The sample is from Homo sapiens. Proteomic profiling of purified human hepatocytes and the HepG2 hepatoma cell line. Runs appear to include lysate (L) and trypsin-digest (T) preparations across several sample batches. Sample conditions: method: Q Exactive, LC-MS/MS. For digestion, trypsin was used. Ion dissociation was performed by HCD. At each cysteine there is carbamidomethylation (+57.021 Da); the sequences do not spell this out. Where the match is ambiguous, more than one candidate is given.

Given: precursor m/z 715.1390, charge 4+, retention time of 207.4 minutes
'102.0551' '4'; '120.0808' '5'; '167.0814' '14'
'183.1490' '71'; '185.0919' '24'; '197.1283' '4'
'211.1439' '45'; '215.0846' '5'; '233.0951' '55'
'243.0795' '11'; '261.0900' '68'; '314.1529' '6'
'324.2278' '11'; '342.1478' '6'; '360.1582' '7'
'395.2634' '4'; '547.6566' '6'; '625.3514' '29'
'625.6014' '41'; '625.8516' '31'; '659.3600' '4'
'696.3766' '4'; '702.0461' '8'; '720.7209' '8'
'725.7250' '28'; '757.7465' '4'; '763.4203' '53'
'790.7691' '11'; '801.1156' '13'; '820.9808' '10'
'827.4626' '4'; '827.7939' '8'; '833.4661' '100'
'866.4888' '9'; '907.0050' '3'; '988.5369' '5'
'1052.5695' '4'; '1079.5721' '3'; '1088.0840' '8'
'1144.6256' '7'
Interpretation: EMVPIIAQYGDVLVRNLRREAETGK
Reliability: fairly confident
Modified residues: none
Matched intensity: 87%
Cleavages seen: 9 of 24
Measured neutral mass: 2856.527 Da
Fragment matches: 102.0551 is a1, 183.1490 is internal PI-CO, 197.1283 is internal VP, 211.1439 is internal PI, 233.0951 is a2, 243.0795 is b2-H2O, 261.0900 is b2, 324.2278 is internal PII, 342.1478 is b3-H2O, 360.1582 is b3, 395.2634 is internal PIIA, 547.6566 is y14+++, 625.3514 is y22++++, 625.6014 is y22++++ M+1, 625.8516 is y22++++ M+2, 659.3600 is y17+++, 702.0461 is y18+++, 725.7250 is y19+++, 763.4203 is y20+++, 801.1156 is y21+++, 820.9808 is y14++, 833.4661 is y22+++, 866.4888 is y23+++, 907.0050 is y16++, 988.5369 is y17++, 1052.5695 is y18++, 1079.5721 is y19-NH3++, 1088.0840 is y19++, 1144.6256 is y20++